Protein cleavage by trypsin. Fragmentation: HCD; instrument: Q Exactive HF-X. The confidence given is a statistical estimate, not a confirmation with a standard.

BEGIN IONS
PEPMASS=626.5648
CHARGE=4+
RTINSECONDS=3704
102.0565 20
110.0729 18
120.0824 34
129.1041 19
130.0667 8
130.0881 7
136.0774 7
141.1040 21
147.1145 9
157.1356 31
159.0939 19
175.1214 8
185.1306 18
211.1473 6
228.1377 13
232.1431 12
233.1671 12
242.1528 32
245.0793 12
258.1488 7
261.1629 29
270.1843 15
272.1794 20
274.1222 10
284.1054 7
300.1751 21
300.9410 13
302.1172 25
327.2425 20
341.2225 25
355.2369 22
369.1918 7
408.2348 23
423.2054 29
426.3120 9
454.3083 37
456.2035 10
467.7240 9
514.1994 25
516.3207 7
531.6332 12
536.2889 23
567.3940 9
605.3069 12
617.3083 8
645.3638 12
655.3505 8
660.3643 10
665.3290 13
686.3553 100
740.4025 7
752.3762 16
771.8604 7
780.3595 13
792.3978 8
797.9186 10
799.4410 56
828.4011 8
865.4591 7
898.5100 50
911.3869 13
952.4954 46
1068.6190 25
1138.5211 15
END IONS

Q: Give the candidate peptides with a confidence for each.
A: HDGILEDEDGIKELFM[Oxidation]ELQQK 99%

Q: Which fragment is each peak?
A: 102.0565 Imm-E, 110.0729 Imm-H, 120.0824 Imm-F, 129.1041 y1-H2O+, 130.0881 y1-NH3+, 147.1145 y1+, 258.1488 y2-NH3+, 423.2054 b4+, 516.3207 y4+, 536.2889 b5+, 645.3638 y5+, 655.3505 y10++, 665.3290 b6+, 740.4025 y12++, 780.3595 b7+, 792.3978 y6+, 797.9186 y13++
Probable second peptide in the scan: AIGLVIPELDGR, 2+, precursor 626.87. Ions: 175.1214 y1+, 185.1306 b2+, 232.1431 y2+, 242.1528 b3+, 355.2369 b4+, 454.3083 b5+, 567.3940 b6+, 686.3553 y6+, 799.4410 y7+, 898.5100 y8+, 1068.6190 y10+